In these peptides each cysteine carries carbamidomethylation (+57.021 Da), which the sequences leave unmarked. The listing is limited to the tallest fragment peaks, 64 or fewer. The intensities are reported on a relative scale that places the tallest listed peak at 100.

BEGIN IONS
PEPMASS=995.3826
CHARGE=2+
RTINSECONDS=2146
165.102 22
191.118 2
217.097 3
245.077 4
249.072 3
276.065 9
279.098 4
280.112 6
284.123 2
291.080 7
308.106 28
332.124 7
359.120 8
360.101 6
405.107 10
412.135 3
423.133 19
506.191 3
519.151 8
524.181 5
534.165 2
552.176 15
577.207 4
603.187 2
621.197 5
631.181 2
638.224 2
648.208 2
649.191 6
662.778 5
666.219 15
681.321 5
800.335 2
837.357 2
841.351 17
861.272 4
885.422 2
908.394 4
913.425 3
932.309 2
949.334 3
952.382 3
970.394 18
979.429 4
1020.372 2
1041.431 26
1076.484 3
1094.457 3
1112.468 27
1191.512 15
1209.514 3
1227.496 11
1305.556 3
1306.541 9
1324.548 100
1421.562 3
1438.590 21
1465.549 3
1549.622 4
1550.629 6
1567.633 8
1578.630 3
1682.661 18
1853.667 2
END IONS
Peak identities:
y2 249.07
y3 412.14
y5 681.32
y6 841.35
y7 970.39
y8 1041.43
y9 1112.47
y10 1227.50
y11 1324.55
y11++ 662.78
y12 1438.59
y13 1567.63
y14 1682.66
b2 308.11
b3 423.13
b4 552.18
b5 666.22
b8 949.33
b9 1020.37
b12 1465.55
b13 1578.63
y7-H2O 952.38
y9-H2O 1094.46
y11-H2O 1306.54
y12-NH3 1421.56
y13-H2O 1549.62
b4-H2O 534.17
b5-H2O 648.21
b5-NH3 649.19
b7-NH3 861.27
b8-NH3 932.31
a2 280.11
a4 524.18
a5 638.22
a13 1550.63
internal-DE 245.08
internal-CD 276.07
internal-YD 279.10
internal-PDA 284.12
internal-DEN 359.12
internal-CDE 405.11
internal-CDEN 519.15
Top hit: FCDENPDAAECRIYDD - almost certain
PTMs: only the fixed ones; Chemical formula: C81H116N22O33S2; Share of listed intensity explained: 81%; Backbone bonds with an ion: 13 of 15; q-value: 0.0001; From protein: Ssl3364 protein (ssl3364, P73654); Position in protein: 59-74; Organism: Synechocystis sp.

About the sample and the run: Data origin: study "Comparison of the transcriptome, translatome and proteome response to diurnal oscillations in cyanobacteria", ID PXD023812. In terms of species, the sample is from Synechocystis sp. PCC 6803 substr. GT-I. Recorded for this sample: strain: PCC 6803 substrain GT-I; material: cells; medium: BG-11; setting: turbidostat photobioreactor, artificial day-night light regime, 7% CO2. Proteins were proteolysed with trypsin. Instrument: Q Exactive HF (fragmentation by HCD).